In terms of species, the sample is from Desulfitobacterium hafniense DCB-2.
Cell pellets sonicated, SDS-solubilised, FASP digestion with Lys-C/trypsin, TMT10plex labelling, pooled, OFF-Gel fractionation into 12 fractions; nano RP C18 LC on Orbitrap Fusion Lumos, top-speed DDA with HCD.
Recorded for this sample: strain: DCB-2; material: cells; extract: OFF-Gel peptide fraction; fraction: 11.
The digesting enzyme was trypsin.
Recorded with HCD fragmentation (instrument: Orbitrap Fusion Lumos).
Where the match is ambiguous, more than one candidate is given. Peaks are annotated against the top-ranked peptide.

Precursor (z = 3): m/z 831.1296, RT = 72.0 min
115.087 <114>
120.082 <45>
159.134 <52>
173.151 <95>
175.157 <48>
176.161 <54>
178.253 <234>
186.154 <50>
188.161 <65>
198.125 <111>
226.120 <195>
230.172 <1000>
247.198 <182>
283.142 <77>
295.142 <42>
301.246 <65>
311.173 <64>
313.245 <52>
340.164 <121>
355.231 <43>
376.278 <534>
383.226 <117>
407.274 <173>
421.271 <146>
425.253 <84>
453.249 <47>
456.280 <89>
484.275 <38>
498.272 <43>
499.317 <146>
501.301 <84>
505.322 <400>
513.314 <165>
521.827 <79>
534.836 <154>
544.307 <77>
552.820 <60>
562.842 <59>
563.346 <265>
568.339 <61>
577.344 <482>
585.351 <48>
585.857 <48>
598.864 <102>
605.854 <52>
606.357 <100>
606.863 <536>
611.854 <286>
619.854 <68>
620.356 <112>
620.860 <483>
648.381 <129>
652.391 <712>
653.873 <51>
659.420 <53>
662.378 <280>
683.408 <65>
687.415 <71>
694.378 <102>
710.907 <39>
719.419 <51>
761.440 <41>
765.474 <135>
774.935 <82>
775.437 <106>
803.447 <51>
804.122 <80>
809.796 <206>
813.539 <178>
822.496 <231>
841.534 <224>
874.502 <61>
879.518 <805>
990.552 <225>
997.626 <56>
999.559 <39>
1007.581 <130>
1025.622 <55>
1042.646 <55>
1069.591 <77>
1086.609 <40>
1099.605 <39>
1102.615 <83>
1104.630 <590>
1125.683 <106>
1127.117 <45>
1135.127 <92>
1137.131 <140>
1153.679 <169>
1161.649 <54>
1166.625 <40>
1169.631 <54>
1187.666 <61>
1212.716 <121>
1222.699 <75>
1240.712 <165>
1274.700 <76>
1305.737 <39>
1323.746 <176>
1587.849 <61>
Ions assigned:
* 120.082 = F immonium
* 198.125 = internal-PQ-CO
* 226.120 = internal-PQ
* 230.172 = intact tag
* 283.142 = internal-PQG
* 340.164 = internal-PQGG
* 355.231 = a(1)
* 376.278 = y(1)
* 383.226 = b(1)
* 421.271 = b(3)^2+
* 453.249 = internal-PQGGI
* 456.280 = a(2)
* 484.275 = b(2)
* 505.322 = y(2)
* 513.314 = b(5)^2+
* 544.307 = y(8)-NH3^2+
* 552.820 = y(8)^2+
* 568.339 = b(6)-H2O^2+
* 577.344 = b(6)^2+
* 611.854 = b(7)-H2O^2+
* 620.860 = b(7)^2+
* 652.391 = y(3)
* 694.378 = b(8)^2+
* 765.474 = y(4)
* 809.796 = precursor-CH4SO^3+
* 813.539 = a(3)
* 822.496 = y(5)
* 841.534 = b(3)
* 879.518 = y(6)
* 990.552 = y(7)-NH3
* 997.626 = a(5)
* 1007.581 = y(7)
* 1025.622 = b(5)
* 1104.630 = y(8)
* 1125.683 = a(6)
* 1153.679 = b(6)
* 1187.666 = y(9)-CH4SO
* 1212.716 = a(7)
* 1222.699 = b(7)-H2O
* 1240.712 = b(7)
* 1274.700 = y(10)-CH4SO
* 1323.746 = b(8)-CH4SO
Interpretation: [TMT6plex]-H[Oxidation]TK[TMT6plex]PSQSM[Oxidation]PQGGIFEK[TMT6plex]
Probability correct: 90%
Chemical formula: C101[13C]12H182N25[15N]3O32S; Calculated monoisotopic mass: 2490.3509 Da; Error: +6.4 ppm; Backbone bonds with an ion: 14 of 15; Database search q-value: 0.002; Source protein: Large ribosomal subunit protein uL24 (rplX, Q250M1); Protein positions: 51-66; Organism: Desulfitobacterium hafniense; Measured neutral mass: 2490.367 Da